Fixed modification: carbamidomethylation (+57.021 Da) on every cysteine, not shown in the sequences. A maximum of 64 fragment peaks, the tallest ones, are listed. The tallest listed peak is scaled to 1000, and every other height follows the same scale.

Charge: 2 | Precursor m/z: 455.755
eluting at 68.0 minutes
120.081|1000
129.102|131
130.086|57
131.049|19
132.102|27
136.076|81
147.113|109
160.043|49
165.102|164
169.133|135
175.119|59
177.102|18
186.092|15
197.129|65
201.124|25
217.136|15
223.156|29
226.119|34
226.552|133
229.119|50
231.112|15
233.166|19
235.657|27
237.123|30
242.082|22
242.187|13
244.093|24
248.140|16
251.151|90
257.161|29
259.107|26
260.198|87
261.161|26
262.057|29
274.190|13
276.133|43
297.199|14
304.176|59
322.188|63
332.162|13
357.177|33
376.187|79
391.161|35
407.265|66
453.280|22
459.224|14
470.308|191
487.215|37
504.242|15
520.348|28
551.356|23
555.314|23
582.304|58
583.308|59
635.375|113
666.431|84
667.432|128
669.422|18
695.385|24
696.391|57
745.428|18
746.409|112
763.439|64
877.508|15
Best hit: FQDIFLK (firm)
PTMs: none; Elemental formula: C45H67N9O11; Calculated mass: 909.4960 Da; Cleavages seen: 6 of 6; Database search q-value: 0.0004; Organism: Fervidobacterium changbaicum; Residues the ladder does not order: none
Peaks accounted for: 147.113 (y1+ +K), 260.198 (y2+ +L), 407.265 (y3+ +F), 520.348 (y4+ +I), 635.375 (y5+ +D), 763.439 (y6+ +Q), 276.133 (b2+ +FQ), 391.161 (b3+ +D), 504.242 (b4+ +I), 129.102 (y1-H2O+), 130.086 (y1-NH3+), 242.187 (y2-H2O+), 745.428 (y6-H2O+), 746.409 (y6-NH3+), 259.107 (b2-NH3+), 487.215 (b4-NH3+), 248.140 (a2+), 201.124 (int. DI-CO), 229.119 (int. DI), 233.166 (int. IF-CO), 244.093 (int. QD), 261.161 (int. IF), 357.177 (int. QDI), 376.187 (int. DIF), 120.081 (imm(F))
Likely co-fragmented peptide: HLAPYLPVPVVR, charge 3, m/z 454.27; its peaks: 175.119 (y1+), 251.151 (b2+), 274.190 (y2+), 322.188 (b3+), 470.308 (y4+), 582.304 (b5+), 666.431 (y6+), 695.385 (b6+)

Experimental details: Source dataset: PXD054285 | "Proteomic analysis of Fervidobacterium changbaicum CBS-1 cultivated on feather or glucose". The sample under study is from Fervidobacterium changbaicum. The sample: strain: CBS-1; genome: CP026721. Protein digestion was performed with trypsin. Spectra from Orbitrap Exploris 480.